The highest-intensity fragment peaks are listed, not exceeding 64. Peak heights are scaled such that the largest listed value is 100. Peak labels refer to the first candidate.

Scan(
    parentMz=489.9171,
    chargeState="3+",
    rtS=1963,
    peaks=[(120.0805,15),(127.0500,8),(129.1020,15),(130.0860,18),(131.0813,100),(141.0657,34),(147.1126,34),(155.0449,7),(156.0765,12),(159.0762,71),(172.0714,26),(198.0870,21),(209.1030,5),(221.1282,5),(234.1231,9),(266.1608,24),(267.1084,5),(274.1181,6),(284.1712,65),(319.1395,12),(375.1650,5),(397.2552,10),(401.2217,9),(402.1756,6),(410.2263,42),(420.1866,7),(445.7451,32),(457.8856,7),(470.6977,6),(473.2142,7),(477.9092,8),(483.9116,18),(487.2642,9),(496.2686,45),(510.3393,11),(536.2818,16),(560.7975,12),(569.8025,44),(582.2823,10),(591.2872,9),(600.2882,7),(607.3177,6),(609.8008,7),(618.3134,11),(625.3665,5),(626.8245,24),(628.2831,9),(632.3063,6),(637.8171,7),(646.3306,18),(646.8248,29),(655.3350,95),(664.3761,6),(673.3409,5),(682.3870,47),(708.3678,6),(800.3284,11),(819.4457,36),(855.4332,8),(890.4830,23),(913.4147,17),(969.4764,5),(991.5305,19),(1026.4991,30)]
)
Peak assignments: y(1) (147.11), y(2) (284.17), y(3) (397.26), y(4) (510.34), y(5) (625.37), y(6) (682.39), y(7) (819.45), y(7)(2+) (410.23), y(8) (890.48), y(8)(2+) (445.75), y(9) (991.53), y(9)(2+) (496.27), y(10)(2+) (569.80), y(11)(2+) (626.82), y(12)(2+) (655.34), b(2) (159.08), y(1)-H2O (129.10), y(1)-NH3 (130.09), y(2)-H2O (266.16), y(6)-H2O (664.38), y(7)-H2O(2+) (401.22), y(9)-H2O(2+) (487.26), y(10)-H2O(2+) (560.80), y(11)-NH3(2+) (618.31), y(12)-H2O(2+) (646.33), y(12)-NH3(2+) (646.82), b(2)-H2O (141.07), b(3)-H2O (198.09), b(10)-H2O(2+) (470.70), a(2) (131.08), parent-H2O(3+) (483.91), int(GN) (172.07), int(AH) (209.10), int(GNF) (319.14), int(TGNF) (420.19), imm(F) (120.08)
Candidate peptides: {"GTGNFTAHGDIIHK": "high"}
Chemical formula: C64H98N20O20
Mass error: +1.9 ppm
Matched intensity: 80%
Cleavages seen: 12 of 13
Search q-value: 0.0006
Precursor neutral mass: 1466.729 Da
Residues whose order the peaks leave open: G1-T2

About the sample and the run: Protein cleavage by trypsin. Fragmented using HCD.